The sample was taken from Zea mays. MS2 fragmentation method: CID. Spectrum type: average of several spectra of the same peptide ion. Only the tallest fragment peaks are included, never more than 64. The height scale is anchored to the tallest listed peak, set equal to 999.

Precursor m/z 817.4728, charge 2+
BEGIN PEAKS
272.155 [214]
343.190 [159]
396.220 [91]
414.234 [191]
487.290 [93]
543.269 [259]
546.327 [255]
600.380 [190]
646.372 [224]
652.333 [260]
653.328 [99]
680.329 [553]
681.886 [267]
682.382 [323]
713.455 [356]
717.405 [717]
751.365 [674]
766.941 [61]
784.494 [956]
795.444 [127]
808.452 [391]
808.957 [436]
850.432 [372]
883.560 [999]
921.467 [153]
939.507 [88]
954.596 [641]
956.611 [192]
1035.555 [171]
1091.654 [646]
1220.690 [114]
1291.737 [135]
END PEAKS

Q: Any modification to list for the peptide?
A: None to report.

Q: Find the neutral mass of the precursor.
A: 1632.931 Da = 2 × (m/z − 1.00728).

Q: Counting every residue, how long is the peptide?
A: The peptide is 17 residues long.

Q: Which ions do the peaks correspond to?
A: 487.290 y5, 600.380 y6 +L, 713.455 y7 +L, 784.494 y8 +A, 883.560 y9 +V, 954.596 y10 +A, 1091.654 y11 +H, 546.327 y11++, 1220.690 y12 +E, 1291.737 y13 +A, 646.372 y13++, 681.886 y14++ +A, 717.405 y15++ +A, 766.941 y16++ +V, 272.155 b3 +TVA, 343.190 b4 +A, 414.234 b5 +A, 543.269 b6 +E, 680.329 b7 +H, 751.365 b8 +A, 850.432 b9 +V, 921.467 b10 +A, 396.220 b5-H2O, 652.333 a7, 808.452 parent-H2O++, 808.957 parent-NH3++, 653.328 a7 iso1, 682.382 y14++ iso1

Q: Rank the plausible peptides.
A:
* TVAAAEHAVALLAAVAR | firm

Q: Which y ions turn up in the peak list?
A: y5, y6, y7, y8, y9, y10, y11, y12, y13, y14, y15 and y16.

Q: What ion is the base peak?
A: At m/z 883.560 the ion is y9, which denotes the last 9 residues (VALLAAVAR), charge 1+.